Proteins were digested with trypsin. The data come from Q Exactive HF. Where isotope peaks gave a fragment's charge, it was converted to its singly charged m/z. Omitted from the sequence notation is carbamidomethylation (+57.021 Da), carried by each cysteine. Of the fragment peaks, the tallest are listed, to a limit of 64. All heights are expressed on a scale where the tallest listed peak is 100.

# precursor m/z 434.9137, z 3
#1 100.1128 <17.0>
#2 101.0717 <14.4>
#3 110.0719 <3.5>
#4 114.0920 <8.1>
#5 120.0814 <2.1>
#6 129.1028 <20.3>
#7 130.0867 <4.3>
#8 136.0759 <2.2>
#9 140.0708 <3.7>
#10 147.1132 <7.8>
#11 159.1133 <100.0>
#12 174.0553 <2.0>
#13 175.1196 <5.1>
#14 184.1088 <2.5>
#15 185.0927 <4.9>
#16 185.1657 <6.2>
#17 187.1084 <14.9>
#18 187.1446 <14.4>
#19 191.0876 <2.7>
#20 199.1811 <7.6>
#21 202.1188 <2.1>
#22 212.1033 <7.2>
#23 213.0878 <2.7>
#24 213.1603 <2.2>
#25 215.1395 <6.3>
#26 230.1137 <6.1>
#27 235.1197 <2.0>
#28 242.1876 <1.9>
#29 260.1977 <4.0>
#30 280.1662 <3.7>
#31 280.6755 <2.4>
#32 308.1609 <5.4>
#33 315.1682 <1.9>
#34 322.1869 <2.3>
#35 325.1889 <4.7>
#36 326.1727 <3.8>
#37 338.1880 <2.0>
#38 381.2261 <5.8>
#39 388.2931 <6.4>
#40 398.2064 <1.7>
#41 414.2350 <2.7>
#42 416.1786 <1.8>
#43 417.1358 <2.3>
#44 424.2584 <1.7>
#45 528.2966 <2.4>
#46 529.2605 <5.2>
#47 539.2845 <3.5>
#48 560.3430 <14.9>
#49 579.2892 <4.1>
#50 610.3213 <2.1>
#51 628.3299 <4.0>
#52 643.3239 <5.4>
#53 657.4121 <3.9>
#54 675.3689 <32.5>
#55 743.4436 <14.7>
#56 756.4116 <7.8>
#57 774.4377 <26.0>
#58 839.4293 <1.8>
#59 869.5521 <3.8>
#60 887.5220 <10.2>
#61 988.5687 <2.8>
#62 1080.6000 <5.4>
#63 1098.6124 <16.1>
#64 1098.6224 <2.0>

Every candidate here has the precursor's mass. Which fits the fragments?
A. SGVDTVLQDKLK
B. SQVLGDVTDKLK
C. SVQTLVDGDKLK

C, sequence SVQTLVDGDKLK.

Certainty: 0.99
Fragment ions: 147.1132 y(1), 260.1977 y(2), 388.2931 y(3), 560.3430 y(5), 280.6755 y(5)²⁺, 675.3689 y(6), 338.1880 y(6)²⁺, 774.4377 y(7), 887.5220 y(8), 988.5687 y(9), 187.1084 b(2), 315.1682 b(3), 129.1028 y(1)-H2O, 130.0867 y(1)-NH3, 242.1876 y(2)-H2O, 1098.6124 y(10)-H2O, 398.2064 b(4)-H2O, 159.1133 a(2), 185.1657 internal LV-CO, 187.1446 internal TL-CO, 202.1188 internal QT-CO, 212.1033 internal QT-H2O, 213.1603 internal LV, 215.1395 internal TL, 230.1137 internal QT, 414.2350 internal GDKL, 416.1786 internal DGDK, 101.0717 imm. Q